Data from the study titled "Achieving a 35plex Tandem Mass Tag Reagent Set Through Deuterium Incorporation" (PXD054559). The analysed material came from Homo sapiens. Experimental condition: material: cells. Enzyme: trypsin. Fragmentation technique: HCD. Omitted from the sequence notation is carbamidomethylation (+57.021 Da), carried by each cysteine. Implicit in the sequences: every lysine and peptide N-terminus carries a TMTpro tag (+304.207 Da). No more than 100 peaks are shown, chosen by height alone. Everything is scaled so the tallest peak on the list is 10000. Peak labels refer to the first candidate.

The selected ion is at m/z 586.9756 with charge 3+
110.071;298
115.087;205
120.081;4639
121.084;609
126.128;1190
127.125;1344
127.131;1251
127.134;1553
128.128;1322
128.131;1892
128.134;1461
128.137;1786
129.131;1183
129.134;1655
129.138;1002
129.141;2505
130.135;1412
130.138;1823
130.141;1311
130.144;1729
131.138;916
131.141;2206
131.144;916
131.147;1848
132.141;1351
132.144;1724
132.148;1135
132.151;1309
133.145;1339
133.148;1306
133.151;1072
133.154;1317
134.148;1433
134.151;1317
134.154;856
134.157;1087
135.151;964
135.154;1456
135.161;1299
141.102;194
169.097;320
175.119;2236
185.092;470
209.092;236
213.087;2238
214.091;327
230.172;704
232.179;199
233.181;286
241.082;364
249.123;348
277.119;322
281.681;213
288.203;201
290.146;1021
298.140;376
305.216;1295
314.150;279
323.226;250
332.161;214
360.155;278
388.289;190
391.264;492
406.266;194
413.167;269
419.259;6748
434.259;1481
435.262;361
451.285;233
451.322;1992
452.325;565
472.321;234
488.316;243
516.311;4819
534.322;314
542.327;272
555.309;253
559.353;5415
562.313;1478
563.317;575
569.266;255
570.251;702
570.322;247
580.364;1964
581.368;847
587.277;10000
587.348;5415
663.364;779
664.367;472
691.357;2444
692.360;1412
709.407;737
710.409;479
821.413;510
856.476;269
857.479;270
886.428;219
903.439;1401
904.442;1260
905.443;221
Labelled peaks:
* 451.322 = y1 +K
* 580.364 = y2 +E
* 709.407 = y3 +E
* 856.476 = y4 +F
* 434.259 = b1 +E
* 562.313 = b2 +Q
* 691.357 = b3 +E
* 903.439 = b5 +PD
* 281.681 = y2-H2O++
* 406.266 = a1
* 534.322 = a2
* 663.364 = a3
* 360.155 = PDF internal
* 120.081 = immonium F
* 305.216 = tag ion
* 126.128 = reporter
* 127.125 = reporter
* 127.131 = reporter
* 127.134 = reporter
* 128.128 = reporter
* 128.131 = reporter
* 128.134 = reporter
* 128.137 = reporter
* 129.131 = reporter
* 129.134 = reporter
* 129.138 = reporter
* 129.141 = reporter
* 130.135 = reporter
* 130.138 = reporter
* 130.141 = reporter
* 130.144 = reporter
* 131.138 = reporter
* 131.141 = reporter
* 131.144 = reporter
* 131.147 = reporter
* 132.141 = reporter
* 132.144 = reporter
* 132.148 = reporter
* 132.151 = reporter
* 133.145 = reporter
* 133.148 = reporter
* 133.151 = reporter
* 133.154 = reporter
* 134.148 = reporter
* 134.151 = reporter
* 134.154 = reporter
* 134.157 = reporter
* 135.151 = reporter
* 135.154 = reporter
* 135.161 = reporter
* 121.084 = immonium F isotope
* 435.262 = b1 isotope
* 452.325 = y1 isotope
* 563.317 = b2 isotope
* 581.368 = y2 isotope
* 664.367 = a3 isotope
* 692.360 = b3 isotope
* 710.409 = y3 isotope
* 857.479 = y4 isotope
* 904.442 = b5 isotope
* 905.443 = b5 2nd isotope
Ranked matches: {"EQEPDFEEK": "near certain, 99%"}
Mods: only the fixed ones; Error: +4.6 ppm; Bonds covered: 7 of 8; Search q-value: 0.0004; Protein: Zinc finger CCCH domain-containing protein 18 (ZC3H18, Q86VM9); Organism: Homo sapiens; Measured neutral mass: 1757.905 Da